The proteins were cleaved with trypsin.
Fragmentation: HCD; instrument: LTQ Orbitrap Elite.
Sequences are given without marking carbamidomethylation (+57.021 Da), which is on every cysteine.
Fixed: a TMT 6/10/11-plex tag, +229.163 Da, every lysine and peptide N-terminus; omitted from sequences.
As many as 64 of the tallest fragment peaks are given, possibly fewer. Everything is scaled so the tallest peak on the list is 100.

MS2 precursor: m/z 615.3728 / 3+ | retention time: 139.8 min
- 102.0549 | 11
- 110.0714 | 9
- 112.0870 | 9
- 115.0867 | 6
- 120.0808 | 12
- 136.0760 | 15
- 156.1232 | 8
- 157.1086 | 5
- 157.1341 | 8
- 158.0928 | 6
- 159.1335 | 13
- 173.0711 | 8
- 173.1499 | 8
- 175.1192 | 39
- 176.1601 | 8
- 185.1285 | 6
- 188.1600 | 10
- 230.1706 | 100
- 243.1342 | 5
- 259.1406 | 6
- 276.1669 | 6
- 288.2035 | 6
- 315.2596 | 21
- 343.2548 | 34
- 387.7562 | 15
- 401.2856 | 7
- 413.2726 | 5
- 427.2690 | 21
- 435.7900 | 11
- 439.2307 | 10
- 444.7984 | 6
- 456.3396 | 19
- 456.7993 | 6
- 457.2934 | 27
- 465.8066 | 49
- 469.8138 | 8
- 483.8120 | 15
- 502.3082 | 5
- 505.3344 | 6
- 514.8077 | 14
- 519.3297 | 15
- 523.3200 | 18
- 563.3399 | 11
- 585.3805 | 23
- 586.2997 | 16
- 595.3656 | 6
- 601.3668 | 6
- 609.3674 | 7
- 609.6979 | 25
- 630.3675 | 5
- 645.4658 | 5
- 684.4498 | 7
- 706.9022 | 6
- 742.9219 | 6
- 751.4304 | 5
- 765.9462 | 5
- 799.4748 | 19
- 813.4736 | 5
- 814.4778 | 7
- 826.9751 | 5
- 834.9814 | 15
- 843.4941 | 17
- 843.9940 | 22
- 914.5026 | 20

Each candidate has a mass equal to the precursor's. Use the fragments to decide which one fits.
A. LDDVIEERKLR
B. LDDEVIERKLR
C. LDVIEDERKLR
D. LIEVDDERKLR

Best fit: D
Ion matches (b and y): 8 for A, 8 for B, 10 for C and 14 for D.

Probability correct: 99%
Annotation: 102.0549 (immonium E), 112.0870 (immonium R-NH3), 157.1086 (y1-H2O), 158.0928 (y1-NH3), 175.1192 (y1), 230.1706 (intact tag), 243.1342 (int IE), 288.2035 (y2), 315.2596 (a1), 343.2548 (b1), 401.2856 (y4++), 456.3396 (b2), 456.7993 (y5-H2O++), 457.2934 (y5-NH3++), 465.8066 (y5++), 514.8077 (y6-NH3++), 523.3200 (y6++), 585.3805 (b3), 609.3674 (parent-H2O+++), 609.6979 (parent-NH3+++), 630.3675 (y8++), 645.4658 (y3), 684.4498 (b4), 742.9219 (y10-NH3++), 751.4304 (y10++), 799.4748 (b5), 914.5026 (b6)